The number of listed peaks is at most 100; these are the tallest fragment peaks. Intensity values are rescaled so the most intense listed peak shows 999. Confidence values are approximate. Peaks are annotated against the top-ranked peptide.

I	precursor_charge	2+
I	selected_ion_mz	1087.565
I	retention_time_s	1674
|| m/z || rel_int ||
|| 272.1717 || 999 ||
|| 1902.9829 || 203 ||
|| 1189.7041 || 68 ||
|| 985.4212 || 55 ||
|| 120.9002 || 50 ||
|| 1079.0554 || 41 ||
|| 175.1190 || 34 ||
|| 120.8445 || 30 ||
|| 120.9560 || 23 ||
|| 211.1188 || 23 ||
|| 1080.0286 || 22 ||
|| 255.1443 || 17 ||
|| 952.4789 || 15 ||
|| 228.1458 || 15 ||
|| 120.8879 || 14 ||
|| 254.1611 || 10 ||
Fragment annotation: 272.1717 = y2 | 1189.7041 = b12 | 985.4212 = y7 | 1079.0554 = prec-NH3++ | 175.1190 = y1 | 211.1188 = b2-NH3 | 255.1443 = y2-NH3 | 228.1458 = b2 | 254.1611 = y2-H2O
Likeliest peptide: ARPGGAPILLKDC(+71.04)YNFDPR, 35%

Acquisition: Organism: Akkermansia muciniphila ATCC BAA-835. Experimental condition: strain: MucT (ATCC BAA-835); material: cells; medium: basal medium; treatment: vehicle control; time: 21 h. Digestion: trypsin. Spectra were acquired by HCD fragmentation; the instrument was Orbitrap Exploris 480.